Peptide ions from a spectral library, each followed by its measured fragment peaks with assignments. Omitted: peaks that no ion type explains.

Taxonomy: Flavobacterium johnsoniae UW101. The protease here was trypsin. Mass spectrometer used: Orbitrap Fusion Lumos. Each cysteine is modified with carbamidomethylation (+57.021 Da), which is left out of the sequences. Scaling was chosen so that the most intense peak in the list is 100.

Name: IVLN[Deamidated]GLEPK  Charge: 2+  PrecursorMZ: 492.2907
m/z 185.164 intensidad 100 a2
m/z 771.421 intensidad 88 y7
m/z 244.165 intensidad 48 y2
m/z 658.338 intensidad 47 y6
m/z 213.159 intensidad 42 b2
m/z 543.312 intensidad 18 y5
m/z 870.489 intensidad 13 y8
m/z 355.197 intensidad 12 y3-H2O
m/z 415.181 intensidad 12 int(N[Deamidated]GLE)
m/z 226.154 intensidad 8 y2-H2O
m/z 753.411 intensidad 6 y7-H2O
m/z 286.139 intensidad 5 int(LN[Deamidated]G)
m/z 129.102 intensidad 4 y1-H2O
m/z 147.112 intensidad 4 y1
m/z 243.133 intensidad 3 int(LE)
m/z 373.207 intensidad 3 y3
m/z 640.328 intensidad 3 y6-H2O
m/z 641.318 intensidad 3 y6-NH3
m/z 399.223 intensidad 2 int(LN[Deamidated]GL)
m/z 486.288 intensidad 2 y4
m/z 386.215 intensidad 2 y7²⁺
m/z 229.118 intensidad 1 int(LN[Deamidated])
m/z 130.086 intensidad 1 y1-NH3
How sure: very strong